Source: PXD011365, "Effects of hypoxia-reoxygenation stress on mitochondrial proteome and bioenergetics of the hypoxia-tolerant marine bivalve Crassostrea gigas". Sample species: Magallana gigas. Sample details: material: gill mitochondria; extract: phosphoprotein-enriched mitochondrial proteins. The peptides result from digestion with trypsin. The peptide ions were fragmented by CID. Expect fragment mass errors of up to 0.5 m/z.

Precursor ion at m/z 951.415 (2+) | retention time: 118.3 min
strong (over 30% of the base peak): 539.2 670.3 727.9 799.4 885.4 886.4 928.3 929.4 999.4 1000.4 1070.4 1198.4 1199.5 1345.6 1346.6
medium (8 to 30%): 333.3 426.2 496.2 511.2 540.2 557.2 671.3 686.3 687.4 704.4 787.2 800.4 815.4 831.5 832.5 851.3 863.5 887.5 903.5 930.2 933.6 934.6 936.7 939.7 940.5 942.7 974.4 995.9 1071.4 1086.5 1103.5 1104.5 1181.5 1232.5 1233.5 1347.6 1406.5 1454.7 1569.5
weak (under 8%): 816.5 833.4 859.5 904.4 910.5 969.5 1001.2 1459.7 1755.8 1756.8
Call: EAENIFQAAEEC(pam)YGEK
Reliability: 90%
Alternatives: nothing close
Modified residues: propionamide on C12
Intensity explained: 79%
Backbone bonds with an ion: 11 of 15
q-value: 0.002
Neutral mass: 1900.815 Da
Order not fixed by the main ion series: E1-A2, N4-I5, G14-K16
Annotated peaks:
* 333.3 = y(3)
* 426.2 = b(4)-H2O
* 496.2 = y(4)
* 539.2 = b(5)-H2O
* 557.2 = b(5)
* 670.3 = y(5)
* 671.3 = y(5) 13C
* 686.3 = b(6)-H2O
* 687.4 = b(6)-NH3
* 704.4 = b(6)
* 787.2 = y(13)++
* 799.4 = y(6)
* 800.4 = y(6) 13C
* 815.4 = b(7)-NH3
* 816.5 = b(7)-NH3 13C
* 832.5 = b(7)
* 833.4 = b(7) 13C
* 851.3 = y(14)++
* 885.4 = b(8)-H2O
* 903.5 = b(8)
* 904.4 = b(8) 13C
* 910.5 = y(7)-H2O
* 928.3 = y(7)
* 929.4 = y(7) 13C
* 942.7 = prec-H2O++
* 974.4 = b(9)
* 999.4 = y(8)
* 1000.4 = y(8) 13C
* 1070.4 = y(9)
* 1071.4 = y(9) 13C
* 1086.5 = b(10)-NH3
* 1103.5 = b(10)
* 1104.5 = b(10) 13C
* 1181.5 = y(10)-NH3
* 1198.4 = y(10)
* 1199.5 = y(10) 13C
* 1232.5 = b(11)
* 1233.5 = b(11) 13C
* 1345.6 = y(11)
* 1346.6 = y(11) 13C
* 1406.5 = b(12)
* 1569.5 = b(13)